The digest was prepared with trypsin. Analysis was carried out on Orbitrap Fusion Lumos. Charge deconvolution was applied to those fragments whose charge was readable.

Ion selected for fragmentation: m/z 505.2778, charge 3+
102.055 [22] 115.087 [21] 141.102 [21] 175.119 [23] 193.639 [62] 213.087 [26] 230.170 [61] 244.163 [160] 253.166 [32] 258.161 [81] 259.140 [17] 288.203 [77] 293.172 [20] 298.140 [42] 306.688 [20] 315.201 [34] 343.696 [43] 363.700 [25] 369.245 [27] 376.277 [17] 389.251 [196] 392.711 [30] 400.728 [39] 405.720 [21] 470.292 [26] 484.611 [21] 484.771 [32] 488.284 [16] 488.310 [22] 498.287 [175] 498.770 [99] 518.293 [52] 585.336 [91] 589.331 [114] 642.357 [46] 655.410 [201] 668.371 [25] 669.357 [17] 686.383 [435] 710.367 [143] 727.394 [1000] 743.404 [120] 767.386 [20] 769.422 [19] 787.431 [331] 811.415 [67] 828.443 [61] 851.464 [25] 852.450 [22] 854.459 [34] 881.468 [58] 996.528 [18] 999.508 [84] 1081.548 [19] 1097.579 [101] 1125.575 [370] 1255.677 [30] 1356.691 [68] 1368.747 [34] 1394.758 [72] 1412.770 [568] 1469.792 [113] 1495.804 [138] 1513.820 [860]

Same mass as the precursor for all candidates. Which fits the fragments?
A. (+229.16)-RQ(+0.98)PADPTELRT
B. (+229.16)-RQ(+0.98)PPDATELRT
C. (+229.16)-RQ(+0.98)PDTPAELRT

C - (+229.16)-RQ(+0.98)PDTPAELRT.

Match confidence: confident, 99%
Labelled peaks: 102.055: y1-H2O; 193.639: b1 2+; 213.087: int(PD); 230.170: intact tag; 258.161: b2 2+; 259.140: y2-NH3; 298.140: int(PAE); 306.688: b3 2+; 343.696: y6 2+; 389.251: y3; 405.720: b5-H2O 2+; 498.287: b2-NH3; 498.770: b7 2+; 518.293: y4; 589.331: y5; 668.371: y6-H2O; 669.357: y6-NH3; 686.383: y6; 710.367: b4-NH3; 727.394: b4; 769.422: y7-H2O; 787.431: y7; 811.415: b5-NH3; 828.443: b5; 996.528: b7; 999.508: y9; 1097.579: a8; 1125.575: b8; 1394.758: b10; 1513.820: prec